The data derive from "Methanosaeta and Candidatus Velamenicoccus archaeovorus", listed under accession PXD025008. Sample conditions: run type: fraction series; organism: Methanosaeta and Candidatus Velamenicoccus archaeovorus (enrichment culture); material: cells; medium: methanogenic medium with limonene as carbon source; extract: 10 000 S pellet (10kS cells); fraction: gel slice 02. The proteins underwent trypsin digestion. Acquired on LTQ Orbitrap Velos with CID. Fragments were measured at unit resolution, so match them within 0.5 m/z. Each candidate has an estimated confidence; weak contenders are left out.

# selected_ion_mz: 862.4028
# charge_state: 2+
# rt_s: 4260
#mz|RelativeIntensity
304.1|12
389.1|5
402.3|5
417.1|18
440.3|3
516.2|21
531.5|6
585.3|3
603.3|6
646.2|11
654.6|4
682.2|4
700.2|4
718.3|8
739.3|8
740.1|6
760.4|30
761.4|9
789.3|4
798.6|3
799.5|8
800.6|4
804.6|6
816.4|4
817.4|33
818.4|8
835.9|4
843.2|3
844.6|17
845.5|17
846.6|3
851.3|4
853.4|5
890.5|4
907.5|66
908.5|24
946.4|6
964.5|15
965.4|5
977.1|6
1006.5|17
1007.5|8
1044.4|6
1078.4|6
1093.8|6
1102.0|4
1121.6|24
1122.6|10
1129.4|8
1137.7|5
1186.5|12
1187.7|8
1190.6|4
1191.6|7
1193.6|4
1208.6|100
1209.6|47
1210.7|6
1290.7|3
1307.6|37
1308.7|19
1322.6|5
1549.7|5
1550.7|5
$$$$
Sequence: DMGLVSDVFNDENLR
Reliability: 99%
Chemical formula: C72H114N20O27S; Cleavages seen: 12 of 14
Peak labels: 1208.6 -> y10 | 907.5 -> y7 | 1209.6 -> y10 isotope | 1307.6 -> y11 | 817.4 -> b8 | 760.4 -> y6 | 908.5 -> y7 isotope | 1121.6 -> y9 | 516.2 -> b5 | 1308.7 -> y11 isotope | 417.1 -> b4 | 1006.5 -> y8 | 964.5 -> b9 | 304.1 -> b3 | 646.2 -> y5 | 1122.6 -> y9 isotope | 761.4 -> y6 isotope | 818.4 -> b8 isotope | 739.3 -> y13++ | 718.3 -> b7 | 1007.5 -> y8 isotope | 799.5 -> b8-H2O | 603.3 -> b6 | 946.4 -> b9-H2O | 1078.4 -> b10 | 1549.7 -> b14 | 965.4 -> b9 isotope | 402.3 -> y3 | 853.4 -> precursor-H2O++ | 389.1 -> a4 | 1322.6 -> b12 | 1550.7 -> b14 isotope | 1193.6 -> b11 | 800.6 -> b8-H2O isotope | 700.2 -> b7-H2O | 1190.6 -> y10-H2O | 585.3 -> b6-H2O | 1290.7 -> y11-NH3